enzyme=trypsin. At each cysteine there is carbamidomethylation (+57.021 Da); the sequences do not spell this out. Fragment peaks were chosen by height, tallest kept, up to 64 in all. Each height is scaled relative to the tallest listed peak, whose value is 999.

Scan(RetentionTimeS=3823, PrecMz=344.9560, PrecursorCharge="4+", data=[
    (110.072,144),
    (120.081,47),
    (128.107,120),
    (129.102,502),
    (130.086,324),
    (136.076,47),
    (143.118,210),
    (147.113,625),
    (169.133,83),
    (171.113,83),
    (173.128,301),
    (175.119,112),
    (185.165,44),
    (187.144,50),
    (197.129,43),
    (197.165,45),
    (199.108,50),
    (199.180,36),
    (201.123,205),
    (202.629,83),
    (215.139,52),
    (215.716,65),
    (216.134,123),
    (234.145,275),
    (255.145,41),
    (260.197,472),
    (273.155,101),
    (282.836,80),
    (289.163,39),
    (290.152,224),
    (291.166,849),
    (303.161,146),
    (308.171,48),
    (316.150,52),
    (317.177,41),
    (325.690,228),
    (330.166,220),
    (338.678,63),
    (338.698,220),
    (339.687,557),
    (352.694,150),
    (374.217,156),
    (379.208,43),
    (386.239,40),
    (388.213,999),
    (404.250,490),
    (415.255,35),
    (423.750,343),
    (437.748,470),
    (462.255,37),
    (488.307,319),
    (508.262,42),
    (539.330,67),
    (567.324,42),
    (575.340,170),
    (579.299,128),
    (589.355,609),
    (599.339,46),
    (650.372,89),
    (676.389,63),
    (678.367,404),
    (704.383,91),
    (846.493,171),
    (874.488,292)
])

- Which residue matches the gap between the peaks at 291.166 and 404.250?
  A gap of 113.084 fits leucine or isoleucine (L/I), residue mass 113.084.

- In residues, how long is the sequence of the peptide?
  Residue count: 13.

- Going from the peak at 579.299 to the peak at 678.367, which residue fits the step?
  Peak-to-peak difference 99.068; matches valine (V), residue mass 99.068.

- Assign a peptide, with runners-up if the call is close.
  1. GIHDRVPVVLGSK - confident, 99%

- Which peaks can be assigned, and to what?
  110.072 → imm H
129.102 → y1-H2O
130.086 → y1-NH3
143.118 → a2
147.113 → y1
169.133 → int VP-CO
171.113 → b2
197.129 → int VP
202.629 → y4(2+)
216.134 → y2-H2O
234.145 → y2
273.155 → y3-H2O
290.152 → b5(2+)
291.166 → y3
308.171 → b3
339.687 → b6(2+)
379.208 → b7-H2O(2+)
386.239 → y4-H2O
388.213 → b7(2+)
404.250 → y4
437.748 → b8(2+)
508.262 → int HDRV
579.299 → b5
650.372 → a6
678.367 → b6
846.493 → a8
874.488 → b8

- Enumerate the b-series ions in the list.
  b2, b3, b5, b6, b7 and b8.

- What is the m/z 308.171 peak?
  At m/z 308.171 the ion is b3, which denotes the first 3 residues (GIH), charge 1+.